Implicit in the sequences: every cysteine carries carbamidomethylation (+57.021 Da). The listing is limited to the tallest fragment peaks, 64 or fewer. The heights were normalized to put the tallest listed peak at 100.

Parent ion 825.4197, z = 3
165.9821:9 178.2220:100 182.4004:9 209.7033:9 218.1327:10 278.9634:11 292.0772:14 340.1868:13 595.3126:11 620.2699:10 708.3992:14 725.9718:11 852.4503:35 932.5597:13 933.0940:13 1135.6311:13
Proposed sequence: MCPIETPEGPNIGLIGSLSVYAR (prob. 60%)
Fragment matches: 595.3126 -> y5 | 708.3992 -> y6 | 852.4503 -> y8 | 1135.6311 -> y11 | 292.0772 -> b2 | 340.1868 -> int(PIE)

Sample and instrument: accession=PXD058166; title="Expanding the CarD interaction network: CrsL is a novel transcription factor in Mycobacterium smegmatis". Sample origin: Mycolicibacterium smegmatis. Recorded for this sample: material: cells; genotype: CarD-FLAG; treatment: anhydrotetracycline induction; dose: 1 ng/mL anhydrotetracycline; time: exponential phase (6 h); medium: Middlebrook 7H9 with 0.2% glycerol and 0.05% Tween 80; extract: anti-FLAG immunoprecipitation eluate. Proteolysis was carried out with trypsin. Spectra were acquired by HCD fragmentation; the instrument was Orbitrap Fusion Lumos.